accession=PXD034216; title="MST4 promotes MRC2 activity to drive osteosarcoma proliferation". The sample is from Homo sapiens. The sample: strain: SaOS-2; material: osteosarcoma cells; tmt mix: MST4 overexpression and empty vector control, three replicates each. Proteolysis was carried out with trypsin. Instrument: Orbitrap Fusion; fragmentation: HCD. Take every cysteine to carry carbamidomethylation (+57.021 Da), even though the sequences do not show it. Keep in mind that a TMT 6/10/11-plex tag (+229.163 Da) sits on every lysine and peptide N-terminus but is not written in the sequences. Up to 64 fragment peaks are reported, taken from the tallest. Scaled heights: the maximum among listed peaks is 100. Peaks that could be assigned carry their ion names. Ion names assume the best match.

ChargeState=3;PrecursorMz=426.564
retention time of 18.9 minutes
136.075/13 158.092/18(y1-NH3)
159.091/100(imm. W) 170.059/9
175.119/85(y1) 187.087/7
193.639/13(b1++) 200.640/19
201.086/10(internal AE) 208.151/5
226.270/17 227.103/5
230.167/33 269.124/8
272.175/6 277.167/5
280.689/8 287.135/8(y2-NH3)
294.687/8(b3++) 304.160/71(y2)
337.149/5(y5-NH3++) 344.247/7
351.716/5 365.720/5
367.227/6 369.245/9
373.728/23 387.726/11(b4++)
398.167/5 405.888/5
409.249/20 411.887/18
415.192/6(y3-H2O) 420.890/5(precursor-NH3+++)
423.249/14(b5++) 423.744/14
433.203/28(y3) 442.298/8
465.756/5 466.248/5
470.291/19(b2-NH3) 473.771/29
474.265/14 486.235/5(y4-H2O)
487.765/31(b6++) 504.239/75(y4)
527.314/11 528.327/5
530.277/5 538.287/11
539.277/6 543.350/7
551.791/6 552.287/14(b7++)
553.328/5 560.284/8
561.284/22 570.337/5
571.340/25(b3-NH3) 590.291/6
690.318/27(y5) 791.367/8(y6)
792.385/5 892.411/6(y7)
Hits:
1. RTTWAEER: 0.99
Monoisotopic mass: 1276.6727 Da; Share of listed intensity explained: 59%; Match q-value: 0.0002; Protein: Protein LSM14 homolog B (LSM14B, Q9BX40); Measured neutral mass: 1276.670 Da; Stretches of unproven order: none